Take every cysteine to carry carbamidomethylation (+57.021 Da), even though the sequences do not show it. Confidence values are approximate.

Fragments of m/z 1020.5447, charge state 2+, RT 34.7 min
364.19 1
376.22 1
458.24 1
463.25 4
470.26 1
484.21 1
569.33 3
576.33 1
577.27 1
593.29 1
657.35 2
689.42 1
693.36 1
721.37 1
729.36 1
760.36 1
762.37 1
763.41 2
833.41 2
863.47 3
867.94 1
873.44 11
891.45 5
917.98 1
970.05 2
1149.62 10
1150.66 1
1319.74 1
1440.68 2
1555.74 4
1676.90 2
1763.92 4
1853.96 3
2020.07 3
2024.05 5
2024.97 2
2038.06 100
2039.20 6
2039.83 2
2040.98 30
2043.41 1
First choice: YISQTQGLPAEYLLSAGTK, near certain, 99%
Modified residues: none
Molecular formula: C92H146N22O30
Error: +8.5 ppm
Share of listed intensity explained: 20%
Bond coverage: 9 of 18
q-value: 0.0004
Explained peaks:
y4: 376.22
y5: 463.25
y6: 576.33
y7: 689.42
y11: 1149.62
y13: 1319.74
y16: 1676.90
y17: 1763.92
b3: 364.19
b5: 593.29
b8: 891.45
b7-H2O: 760.36
b8-H2O: 873.44

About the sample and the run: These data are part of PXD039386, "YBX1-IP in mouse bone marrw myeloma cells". The biological source of the sample is Mus musculus. Sample conditions: material: bone marrow myeloma cells; treatment: immunoprecipitation with anti-YBX1 antibody; extract: YBX1 immunoprecipitate, in-gel trypsin digest. Proteolysis was carried out with trypsin. MS instrument: Q Exactive HF | fragmentation: CID.